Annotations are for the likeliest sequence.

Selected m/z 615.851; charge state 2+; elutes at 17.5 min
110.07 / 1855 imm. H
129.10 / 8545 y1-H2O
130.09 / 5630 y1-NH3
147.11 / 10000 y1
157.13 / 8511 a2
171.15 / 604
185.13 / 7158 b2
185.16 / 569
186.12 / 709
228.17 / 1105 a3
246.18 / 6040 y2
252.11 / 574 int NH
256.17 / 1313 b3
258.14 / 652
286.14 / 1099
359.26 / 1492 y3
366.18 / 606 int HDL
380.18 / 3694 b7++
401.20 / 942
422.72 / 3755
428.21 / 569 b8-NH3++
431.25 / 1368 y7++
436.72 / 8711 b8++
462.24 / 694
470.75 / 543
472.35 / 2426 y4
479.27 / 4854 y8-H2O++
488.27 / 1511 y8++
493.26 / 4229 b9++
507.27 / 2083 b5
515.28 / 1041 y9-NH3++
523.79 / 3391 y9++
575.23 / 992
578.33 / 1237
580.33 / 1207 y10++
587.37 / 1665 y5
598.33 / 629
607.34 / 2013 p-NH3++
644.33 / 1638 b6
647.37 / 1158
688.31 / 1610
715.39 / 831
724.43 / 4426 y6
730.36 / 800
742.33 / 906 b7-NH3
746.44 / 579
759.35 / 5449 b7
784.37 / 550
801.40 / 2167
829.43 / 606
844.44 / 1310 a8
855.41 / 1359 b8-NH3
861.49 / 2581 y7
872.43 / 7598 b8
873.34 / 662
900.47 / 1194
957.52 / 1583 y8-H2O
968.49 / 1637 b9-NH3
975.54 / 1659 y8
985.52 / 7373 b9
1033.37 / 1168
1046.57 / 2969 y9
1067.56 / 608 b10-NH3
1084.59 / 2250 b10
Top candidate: ALANHHDLLVK
ID confidence: 0.99
Modifications: none; Theoretical neutral mass: 1229.6881 Da; Share of listed intensity explained: 85%; Backbone bonds with an ion: 10 of 10; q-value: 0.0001; Protein match: Armadillo repeat-containing X-linked protein 2 (ARMCX2, Q7L311); Precursor neutral mass: 1229.687 Da; Order not shown by the fragments: none

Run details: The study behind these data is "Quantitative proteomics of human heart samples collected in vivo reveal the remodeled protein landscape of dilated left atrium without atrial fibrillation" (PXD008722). Derived from Homo sapiens. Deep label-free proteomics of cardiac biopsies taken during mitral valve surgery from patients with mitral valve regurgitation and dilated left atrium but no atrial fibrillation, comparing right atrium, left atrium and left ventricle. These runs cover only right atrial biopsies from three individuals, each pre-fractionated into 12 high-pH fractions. The digesting enzyme was trypsin. The measurements used Q Exactive as the mass spectrometer and HCD for fragmentation.